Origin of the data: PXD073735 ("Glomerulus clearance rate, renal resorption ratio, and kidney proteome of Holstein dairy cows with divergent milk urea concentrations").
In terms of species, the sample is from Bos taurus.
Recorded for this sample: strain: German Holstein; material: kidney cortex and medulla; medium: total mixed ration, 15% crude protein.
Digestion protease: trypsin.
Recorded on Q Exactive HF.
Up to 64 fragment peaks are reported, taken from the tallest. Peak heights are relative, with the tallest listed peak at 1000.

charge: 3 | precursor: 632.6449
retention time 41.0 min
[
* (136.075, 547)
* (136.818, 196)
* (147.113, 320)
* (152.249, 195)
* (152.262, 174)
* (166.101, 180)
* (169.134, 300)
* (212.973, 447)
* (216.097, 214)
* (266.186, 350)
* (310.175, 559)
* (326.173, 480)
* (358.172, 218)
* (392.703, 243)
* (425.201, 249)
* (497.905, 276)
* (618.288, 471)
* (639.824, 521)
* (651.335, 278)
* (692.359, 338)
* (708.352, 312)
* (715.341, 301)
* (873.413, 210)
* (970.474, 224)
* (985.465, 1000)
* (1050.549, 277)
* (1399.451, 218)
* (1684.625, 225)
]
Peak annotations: [(136.08, "imm. Y"), (147.11, "y1"), (310.18, "y2"), (326.17, "y5 2+"), (358.17, "b6 2+"), (425.20, "y3"), (618.29, "b5"), (639.82, "y12 2+"), (651.34, "y5"), (708.35, "y6"), (715.34, "b6"), (985.47, "y9")]
Top candidate: VKQDM[+15.9949]PPVGGYGP[+15.9949]IDYK (moderate)
Precursor neutral mass: 1894.913 Da